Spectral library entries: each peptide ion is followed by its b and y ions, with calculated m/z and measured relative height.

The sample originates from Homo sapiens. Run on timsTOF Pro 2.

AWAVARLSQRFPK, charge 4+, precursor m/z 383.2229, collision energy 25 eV
244.166 490 y2
258.124 706 b2
391.234 611 y3
516.309 280 y8++
547.335 229 y4
551.828 993 y9++
601.362 999 y10++
636.880 929 y11++
675.394 153 y5
762.426 865 y6
875.510 617 y7

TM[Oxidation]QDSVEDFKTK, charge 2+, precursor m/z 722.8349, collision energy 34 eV
248.160 607 y2
377.149 617 b3
492.176 529 b4
523.324 480 y4
579.208 509 b5
678.276 793 b6
767.393 588 y6
807.319 490 b7
866.462 421 y7
922.346 999 b8
953.494 333 y8
1068.521 108 y9
1069.414 509 b9
1196.579 323 y10
1197.509 304 b10

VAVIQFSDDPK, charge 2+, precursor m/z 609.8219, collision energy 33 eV
244.166 220 y2
270.181 174 b3
359.193 177 y3
383.265 171 b4
474.219 29 y4
511.324 233 b5
561.251 324 y5
658.392 155 b6
708.320 913 y6
745.424 150 b7
836.378 999 y7
860.451 145 b8
949.463 525 y8
975.478 244 b9
1048.531 364 y9
1119.568 214 y10

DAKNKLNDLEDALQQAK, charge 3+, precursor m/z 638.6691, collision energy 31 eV
315.166 484 b3
329.698 617 y6++
392.719 528 b7++
450.233 535 b8++
474.267 751 y4
506.775 503 b9++
508.275 185 y9++
557.304 636 b5
571.296 458 b10++
587.351 490 y5
628.810 363 b11++
658.388 496 y6
664.328 490 b12++
670.388 286 b6
773.415 999 y7
784.431 146 b7
800.420 255 y14++
848.929 312 b15++
864.468 471 y15++
884.447 375 b16++
899.458 325 b8
902.458 566 y8
1012.542 255 b9
1015.542 719 y9
1130.569 210 y10
1141.585 375 b10
1244.612 153 y11
1568.792 57 b14

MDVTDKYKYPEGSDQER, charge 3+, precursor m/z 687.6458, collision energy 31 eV
346.143 848 b3
459.202 604 y8++
562.218 999 b5
690.313 674 b6
820.343 534 y7
917.396 465 y8
965.445 581 y16++
1208.554 709 y10

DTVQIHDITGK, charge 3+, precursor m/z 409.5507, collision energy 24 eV
335.680 640 y6++
392.222 503 y7++
418.266 229 y4
456.251 549 y8++
505.785 999 y9++
533.293 229 y5
540.770 587 b10++
670.352 640 y6
783.436 435 y7
911.495 435 y8